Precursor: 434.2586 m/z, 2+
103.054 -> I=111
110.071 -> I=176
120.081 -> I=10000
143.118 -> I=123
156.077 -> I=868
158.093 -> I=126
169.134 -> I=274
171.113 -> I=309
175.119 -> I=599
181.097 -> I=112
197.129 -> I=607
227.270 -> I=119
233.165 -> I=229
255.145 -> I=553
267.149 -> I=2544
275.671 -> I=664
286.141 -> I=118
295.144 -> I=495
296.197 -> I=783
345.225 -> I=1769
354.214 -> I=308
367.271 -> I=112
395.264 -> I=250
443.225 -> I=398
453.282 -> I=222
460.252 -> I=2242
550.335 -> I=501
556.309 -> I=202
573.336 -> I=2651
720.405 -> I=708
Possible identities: {"LGFPVVVH": "high, 99%"}
Chemical formula: C43H66N10O9
Calculated mass: 866.5014 Da
Error: +1.4 ppm
Backbone bonds with an ion: 6 of 7
Measured neutral mass: 866.503 Da
Specificity: one end was not made by the enzyme
Residues the ladder does not order: L1-G2
Annotation: {"immonium H": 110.071, "immonium F": 120.081, "a2": 143.118, "y1": 156.077, "int(PV-CO)": 169.134, "b2": 171.113, "int(PV)": 197.129, "y2": 255.145, "y5++": 275.671, "int(PVV)": 296.197, "y3": 354.214, "int(PVVV)": 395.264, "y4": 453.282, "y5": 550.335}

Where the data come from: Peptides were produced with trypsin as the protease. Fragmentation technique: HCD.